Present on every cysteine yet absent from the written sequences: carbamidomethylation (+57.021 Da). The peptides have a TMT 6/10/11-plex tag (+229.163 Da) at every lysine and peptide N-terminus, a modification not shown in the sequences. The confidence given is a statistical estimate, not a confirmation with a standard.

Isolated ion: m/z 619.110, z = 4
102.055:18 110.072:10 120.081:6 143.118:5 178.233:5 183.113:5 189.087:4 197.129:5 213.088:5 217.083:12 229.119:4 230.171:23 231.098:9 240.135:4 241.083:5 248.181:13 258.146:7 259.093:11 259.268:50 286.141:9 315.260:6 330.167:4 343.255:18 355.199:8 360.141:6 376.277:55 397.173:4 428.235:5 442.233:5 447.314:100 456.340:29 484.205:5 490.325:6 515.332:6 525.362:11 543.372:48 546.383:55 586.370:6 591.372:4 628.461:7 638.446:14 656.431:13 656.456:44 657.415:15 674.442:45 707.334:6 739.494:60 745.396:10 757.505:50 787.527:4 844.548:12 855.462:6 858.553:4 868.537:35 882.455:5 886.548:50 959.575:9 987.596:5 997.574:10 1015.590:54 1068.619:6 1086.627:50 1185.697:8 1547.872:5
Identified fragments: {"y1": 376.277, "y2": 447.314, "y3": 546.383, "y4": 674.442, "y5": 787.527, "y6": 844.548, "y7": 959.575, "b1": 343.255, "b2": 456.340, "b3": 543.372, "b4": 656.456, "b5": 757.505, "b6": 886.548, "b7": 1015.590, "b8": 1086.627, "b9": 1185.697, "y4-H2O": 656.431, "y4-NH3": 657.415, "b3-H2O": 525.362, "b4-H2O": 638.446, "b5-H2O": 739.494, "b6-H2O": 868.537, "b7-H2O": 997.574, "b8-H2O": 1068.619, "a1": 315.260, "a4": 628.461, "a6": 858.553, "a7": 987.596, "internal SE-CO": 189.087, "internal TE-H2O": 213.088, "internal SE": 217.083, "internal LD": 229.119, "internal TE": 231.098, "internal AVS-H2O": 240.135, "internal EE-H2O": 241.083, "internal AVS": 258.146, "internal EE": 259.093, "internal LDG": 286.141, "internal SEL": 330.167, "internal TEE": 360.141, "immonium E": 102.055, "tag ion": 230.171}
ID: LISITEEAVSELDGIQVAK - confident, 99%
Chemical formula: C104[13C]8H191N23[15N]2O36
Explained intensity: 84%
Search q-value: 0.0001
Protein match: 5'-methylthioadenosine/S-adenosylhomocysteine nucleosidase (mtnN, O32028)

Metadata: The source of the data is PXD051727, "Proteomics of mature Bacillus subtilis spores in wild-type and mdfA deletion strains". Material from Bacillus subtilis PY79 was analysed. The study asks how metabolic differentiation during sporulation, which depends on the mdfA (yjbA) gene, affects the proteome of mature Bacillus subtilis spores. Wild-type and mdfA deletion spores were labelled with two TMT10plex tags (129C and 130N), combined, and split into eight high-pH reversed-phase fractions. Sample details: strain: PY79; material: mature spores; extract: high pH reversed-phase peptide fraction; fraction: 4. Proteolysis: trypsin. Recorded on Orbitrap Fusion.